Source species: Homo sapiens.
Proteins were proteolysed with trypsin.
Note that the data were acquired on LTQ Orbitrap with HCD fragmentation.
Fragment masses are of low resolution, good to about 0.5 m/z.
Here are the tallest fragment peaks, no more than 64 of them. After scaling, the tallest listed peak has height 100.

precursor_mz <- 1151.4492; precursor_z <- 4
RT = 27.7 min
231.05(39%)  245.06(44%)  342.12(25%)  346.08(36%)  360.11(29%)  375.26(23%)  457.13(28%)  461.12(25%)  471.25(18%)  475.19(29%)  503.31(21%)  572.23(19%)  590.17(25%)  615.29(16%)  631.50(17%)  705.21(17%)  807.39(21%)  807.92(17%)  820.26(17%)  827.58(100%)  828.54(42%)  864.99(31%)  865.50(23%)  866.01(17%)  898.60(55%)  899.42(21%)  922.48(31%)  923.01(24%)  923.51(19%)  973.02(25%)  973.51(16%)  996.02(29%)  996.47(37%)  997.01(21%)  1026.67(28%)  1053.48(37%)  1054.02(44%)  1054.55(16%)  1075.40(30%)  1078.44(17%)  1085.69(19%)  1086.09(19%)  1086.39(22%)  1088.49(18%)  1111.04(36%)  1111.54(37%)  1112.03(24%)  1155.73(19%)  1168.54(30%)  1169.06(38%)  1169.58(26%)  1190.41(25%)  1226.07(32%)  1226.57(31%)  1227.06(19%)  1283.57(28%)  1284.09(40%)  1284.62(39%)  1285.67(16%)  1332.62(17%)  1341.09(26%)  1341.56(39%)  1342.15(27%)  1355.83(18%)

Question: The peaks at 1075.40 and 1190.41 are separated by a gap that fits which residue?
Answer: Spacing 115.01 -> aspartate (D), residue mass 115.03.

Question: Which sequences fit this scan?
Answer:
#1 LAADEDDDDDDEEDDDEDDDDDDFDDEEAEEKAPVKKSIR, 99%

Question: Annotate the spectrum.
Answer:
y7 827.58
y8 898.60
y7 13C 828.54
y23^2 1341.56
y11 1284.62
y18^2 1053.48
y19^2 1111.04
y21^2 1226.07
y16^2 922.48
y15^2 864.99
y20^2 1168.54
b10 1075.40
y17^2 996.02
y9 1026.67
y22^2 1283.57
b11 1190.41
y3 375.26
y4 503.31
y8 13C 899.42
y10 1155.73
y12 1355.83
y5 631.50
b6 615.29
y11 13C 1285.67